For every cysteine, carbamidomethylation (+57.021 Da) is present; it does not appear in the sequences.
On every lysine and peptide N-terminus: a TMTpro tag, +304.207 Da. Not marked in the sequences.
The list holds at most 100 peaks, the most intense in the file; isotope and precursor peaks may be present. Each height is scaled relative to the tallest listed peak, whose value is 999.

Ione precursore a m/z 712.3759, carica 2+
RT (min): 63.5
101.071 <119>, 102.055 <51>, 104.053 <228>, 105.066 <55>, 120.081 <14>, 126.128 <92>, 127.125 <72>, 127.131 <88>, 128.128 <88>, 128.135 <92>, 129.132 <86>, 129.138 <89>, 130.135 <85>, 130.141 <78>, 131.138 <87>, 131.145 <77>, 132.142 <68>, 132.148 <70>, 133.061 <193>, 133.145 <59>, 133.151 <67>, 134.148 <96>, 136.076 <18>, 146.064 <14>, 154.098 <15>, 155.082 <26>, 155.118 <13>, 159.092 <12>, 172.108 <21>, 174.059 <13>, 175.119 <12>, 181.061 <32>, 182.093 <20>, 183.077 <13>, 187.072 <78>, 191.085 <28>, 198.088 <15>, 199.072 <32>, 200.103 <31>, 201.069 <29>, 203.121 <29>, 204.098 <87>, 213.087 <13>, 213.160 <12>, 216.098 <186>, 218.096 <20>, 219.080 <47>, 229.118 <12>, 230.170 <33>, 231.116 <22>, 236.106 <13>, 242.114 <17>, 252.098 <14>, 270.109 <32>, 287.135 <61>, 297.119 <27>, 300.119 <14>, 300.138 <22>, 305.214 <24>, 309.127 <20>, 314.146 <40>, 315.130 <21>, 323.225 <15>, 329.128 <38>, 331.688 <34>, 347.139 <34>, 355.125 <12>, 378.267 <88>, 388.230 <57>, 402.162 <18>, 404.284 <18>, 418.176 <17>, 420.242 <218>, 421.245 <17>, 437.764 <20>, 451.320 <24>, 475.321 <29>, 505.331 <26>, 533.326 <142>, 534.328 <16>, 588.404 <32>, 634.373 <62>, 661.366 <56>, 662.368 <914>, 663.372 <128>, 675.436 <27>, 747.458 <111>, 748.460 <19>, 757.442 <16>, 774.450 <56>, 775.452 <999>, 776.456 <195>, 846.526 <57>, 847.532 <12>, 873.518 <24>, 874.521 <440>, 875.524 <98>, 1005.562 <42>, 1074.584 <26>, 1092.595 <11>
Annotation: 204.098: y2 +AN | 420.242: b1 +D | 533.326: b2 +I | 662.368: b3 +E | 775.452: b4 +L | 874.521: b5 +V | 1005.562: b6 +M | 1092.595: b7 +S | 187.072: y2-NH3 | 314.146: y3-H2O | 315.130: y3-NH3 | 402.162: y4-NH3 | 757.442: b4-H2O | 1074.584: b7-H2O | 505.331: a2 | 634.373: a3 | 747.458: a4 | 846.526: a5 | 172.108: internal QA-CO | 191.085: internal MS-CO | 198.088: internal SQ-H2O | 200.103: internal QA | 201.069: internal MS-H2O | 203.121: internal VM-CO | 213.160: internal LV | 216.098: internal SQ | 219.080: internal MS | 231.116: internal VM | 287.135: internal SQA | 329.128: internal MSQ-H2O | 347.139: internal MSQ | 418.176: internal MSQA | 101.071: immonium Q | 102.055: immonium E | 104.053: immonium M | 305.214: cleaved tag | 126.128: tag reporter | 127.125: tag reporter | 127.131: tag reporter | 128.128: tag reporter | 128.135: tag reporter | 129.132: tag reporter | 129.138: tag reporter | 130.135: tag reporter | 130.141: tag reporter | 131.138: tag reporter | 131.145: tag reporter | 132.142: tag reporter | 132.148: tag reporter | 133.145: tag reporter | 133.151: tag reporter | 134.148: tag reporter | 421.245: b1 M+1 | 534.328: b2 M+1 | 663.372: b3 M+1 | 748.460: a4 M+1 | 776.456: b4 M+1 | 847.532: a5 M+1 | 875.524: b5 M+1
Call: DIELVMSQAN (confidence 99%)
Mods: only the fixed ones; Formula: C54[13C]7H103N13[15N]2O21S; Theoretical neutral mass: 1422.7349 Da; Precursor mass error: +1.6 ppm; Bond coverage: 8 of 9; Organism: Homo sapiens; Neutral mass: 1422.737 Da; Specificity: one end was not made by the enzyme; Order not fixed by the main ion series: A9-N10

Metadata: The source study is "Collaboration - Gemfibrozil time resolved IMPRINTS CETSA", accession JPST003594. The sample derives from Homo sapiens. Sample details: strain: PC3; fraction: 5. The sample was digested using trypsin. Fragmentation: HCD; instrument: Q Exactive.